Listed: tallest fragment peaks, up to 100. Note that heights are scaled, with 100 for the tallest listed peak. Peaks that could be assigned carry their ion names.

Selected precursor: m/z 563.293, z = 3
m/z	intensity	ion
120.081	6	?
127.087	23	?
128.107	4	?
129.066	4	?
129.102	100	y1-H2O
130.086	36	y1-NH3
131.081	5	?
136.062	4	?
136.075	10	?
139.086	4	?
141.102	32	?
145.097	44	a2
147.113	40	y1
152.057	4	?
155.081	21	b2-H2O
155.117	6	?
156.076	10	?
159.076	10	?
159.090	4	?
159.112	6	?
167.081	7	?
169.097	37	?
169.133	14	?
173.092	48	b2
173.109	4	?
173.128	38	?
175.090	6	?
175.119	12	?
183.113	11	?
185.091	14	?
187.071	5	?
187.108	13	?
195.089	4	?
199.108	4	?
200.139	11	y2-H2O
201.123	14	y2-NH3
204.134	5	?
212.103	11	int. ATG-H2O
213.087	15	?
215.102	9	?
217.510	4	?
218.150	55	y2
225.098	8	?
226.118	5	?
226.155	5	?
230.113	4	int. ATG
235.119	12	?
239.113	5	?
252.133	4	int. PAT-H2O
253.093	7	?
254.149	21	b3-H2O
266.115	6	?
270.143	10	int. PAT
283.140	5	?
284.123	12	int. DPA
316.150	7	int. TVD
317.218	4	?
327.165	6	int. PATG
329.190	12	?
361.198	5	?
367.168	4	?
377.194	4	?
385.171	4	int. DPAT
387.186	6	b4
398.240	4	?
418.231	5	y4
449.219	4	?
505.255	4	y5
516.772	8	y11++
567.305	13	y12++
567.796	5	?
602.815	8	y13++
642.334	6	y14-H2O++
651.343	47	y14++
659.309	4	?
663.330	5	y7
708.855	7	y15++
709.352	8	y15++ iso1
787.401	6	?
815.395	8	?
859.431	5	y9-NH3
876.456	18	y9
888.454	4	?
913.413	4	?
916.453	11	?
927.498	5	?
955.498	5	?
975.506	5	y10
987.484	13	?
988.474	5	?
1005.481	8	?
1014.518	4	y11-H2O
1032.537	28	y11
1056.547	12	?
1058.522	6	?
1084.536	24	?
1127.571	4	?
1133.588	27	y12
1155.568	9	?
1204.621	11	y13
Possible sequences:
1) ATVDPATGVGRTGSAEAK: 0.99
Molecular formula: C69H118N22O27
Monoisotopic mass: 1686.8537 Da
Matched intensity: 54%
Backbone bonds with an ion: 13 of 17
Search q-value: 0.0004
Precursor neutral mass: 1686.857 Da

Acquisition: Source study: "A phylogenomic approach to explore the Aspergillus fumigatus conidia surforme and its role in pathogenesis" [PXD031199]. Trypsin shaving of 1e9 conidia for 5 min at 37 C, filtered, acidified, dried; nanoLC (C18, 90 min gradient) on Q Exactive HF, Top15 DDA, positive mode. Sample details: material: conidial surface peptides (trypsin shaving); medium: potato dextrose agar. The proteins had been digested by trypsin. The measurements were made on Q Exactive HF.